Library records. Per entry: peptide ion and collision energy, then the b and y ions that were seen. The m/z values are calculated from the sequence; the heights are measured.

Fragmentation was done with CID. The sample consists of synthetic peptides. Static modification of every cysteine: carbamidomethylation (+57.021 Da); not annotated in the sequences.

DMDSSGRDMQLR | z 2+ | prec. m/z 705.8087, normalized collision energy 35
288.203;10(y2)  362.102;10(b3)  416.262;20(y3)  438.229;10(y7^2+)  481.745;30(y8^2+)
525.261;859(y9^2+)  547.302;350(y4)  582.775;50(y10^2+)  618.753;20(b11^2+)  648.295;999(y11^2+)
662.329;60(y5)  749.288;60(b7)  864.315;270(b8)  875.452;20(y7)  995.356;20(b9)
1123.414;60(b10)  1236.498;70(b11)

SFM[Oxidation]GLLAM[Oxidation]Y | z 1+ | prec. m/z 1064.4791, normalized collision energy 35
329.117;50(y2)  400.154;40(y3)  439.165;10(b4)  513.238;190(y4)  552.249;150(b5)
626.322;50(y5)  665.333;450(b6)  683.343;160(y6)  736.370;559(b7)  830.379;350(y7)
883.405;999(b8)

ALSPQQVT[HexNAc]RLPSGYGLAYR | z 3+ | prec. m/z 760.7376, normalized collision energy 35
272.160;97(b3)  409.219;64(y3)  492.251;387(y9^2+)  548.793;226(y10^2+)  579.325;129(y5)
626.844;129(y11^2+)  649.359;97(b10^2+)  724.399;97(b7)  741.402;32(b12^2+)  742.388;129(y6)
778.907;226(y12^2+)  799.410;129(y7)  828.441;97(y13^2+)  886.442;129(y8)  892.471;161(y14^2+)
956.500;97(y15^2+)  983.495;805(y9)  1005.026;999(y16^2+)  1048.542;999(y17^2+)  1096.579;129(y10)
1297.711;97(b10)

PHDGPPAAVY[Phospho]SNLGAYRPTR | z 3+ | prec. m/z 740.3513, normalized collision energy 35
235.119;100(b2)  265.164;10(y4^2+)  346.696;20(y5^2+)  350.146;40(b3)  372.177;10(b8^2+)
373.219;50(y3)  382.214;20(y6^2+)  407.167;20(b4)  410.725;50(y7^2+)  467.267;30(y8^2+)
504.220;20(b5)  524.288;20(y9^2+)  529.320;20(y4)  543.226;10(b10^2+)  567.804;60(y10^2+)
601.273;30(b6)  672.310;50(b7)  689.319;40(y11^2+)  692.384;50(y5)  700.306;40(b13^2+)
728.816;300(b14^2+)  774.372;110(y13^2+)  809.891;30(y14^2+)  820.442;30(y7)  842.416;20(b9)
845.867;10(b16^2+)  858.417;130(y15^2+)  906.943;340(y16^2+)  923.917;40(b17^2+)  933.526;20(y8)
935.454;849(y17^2+)  972.444;20(b18^2+)  992.967;999(y18^2+)  1022.967;30(b19^2+)  1047.569;10(y9)
1061.497;30(y19^2+)  1085.445;10(b10)  1134.601;10(y10)  1377.631;20(y11)

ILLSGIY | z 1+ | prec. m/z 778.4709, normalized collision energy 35
295.165;30(y2)  340.259;20(b3)  427.292;40(b4)  439.219;130(y4)  484.313;500(b5)
552.303;230(y5)  597.397;999(b6)  665.387;20(y6)

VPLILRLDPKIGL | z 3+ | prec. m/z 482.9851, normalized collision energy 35
197.128;69(b2)  460.800;172(b8^2+)  512.829;138(y9^2+)  527.355;310(y5)  569.371;172(y10^2+)
625.913;999(y11^2+)  674.440;310(y12^2+)

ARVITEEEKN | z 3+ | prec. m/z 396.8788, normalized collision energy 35
133.061;20(y1)  220.653;60(b4^2+)  228.146;20(b2)  260.124;80(y4^2+)  261.156;70(y2)
271.176;240(b5^2+)  324.645;150(y5^2+)  327.214;340(b3)  335.698;290(b6^2+)  375.169;230(y6^2+)
390.198;999(y3)  440.298;200(b4)  464.740;60(b8^2+)  481.245;20(y8^2+)  519.241;450(y4)
528.788;140(b9^2+)  541.346;170(b5)  648.284;130(y5)  670.388;100(b6)  749.331;30(y6)
928.473;10(b8)